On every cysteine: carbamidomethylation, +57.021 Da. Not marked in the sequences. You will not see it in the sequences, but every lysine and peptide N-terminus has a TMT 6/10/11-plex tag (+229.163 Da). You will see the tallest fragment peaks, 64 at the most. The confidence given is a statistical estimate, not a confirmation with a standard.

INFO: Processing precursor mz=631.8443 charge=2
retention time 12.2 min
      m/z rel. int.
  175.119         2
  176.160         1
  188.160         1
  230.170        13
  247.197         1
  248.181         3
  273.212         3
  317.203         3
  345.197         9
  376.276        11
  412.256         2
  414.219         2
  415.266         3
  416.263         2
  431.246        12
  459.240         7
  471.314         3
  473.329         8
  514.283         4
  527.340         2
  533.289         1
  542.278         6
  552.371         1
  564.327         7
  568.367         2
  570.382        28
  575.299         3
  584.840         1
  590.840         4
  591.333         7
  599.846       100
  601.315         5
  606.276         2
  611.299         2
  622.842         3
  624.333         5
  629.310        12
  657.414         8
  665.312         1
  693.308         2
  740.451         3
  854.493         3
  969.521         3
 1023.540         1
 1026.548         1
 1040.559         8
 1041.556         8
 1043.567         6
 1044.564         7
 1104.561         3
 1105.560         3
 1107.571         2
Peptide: DNM(+15.99)SPPK
P(correct): 99%
Other possibilities: none
Mods: oxidation on M3
Molecular formula: C48[13C]8H93N11[15N]2O17S
Mass error: -0.1 ppm
Cleavages seen: 6 of 6
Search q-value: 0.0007
Observed mass: 1261.674 Da
Identified fragments: 376.276 [y1 +K]; 473.329 [y2 +P]; 570.382 [y3 +P]; 657.414 [y4 +S]; 345.197 [b1 +D]; 459.240 [b2 +N]; 606.276 [b3 +M(+15.99)]; 693.308 [b4 +S]; 552.371 [y3-18]; 740.451 [y5-64]; 854.493 [y6-64]; 542.278 [b3-64]; 629.310 [b4-64]; 317.203 [a1]; 431.246 [a2]; 665.312 [a4]; 599.846 [precursor-64^2+]; 622.842 [precursor-18^2+]; 230.170 [cleaved tag]

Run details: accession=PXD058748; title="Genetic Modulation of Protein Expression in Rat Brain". In terms of species, the sample is from Rattus norvegicus. Recorded for this sample: material: whole brain. Digestion enzyme: trypsin. The instrument was Orbitrap Fusion, and the fragmentation method was HCD.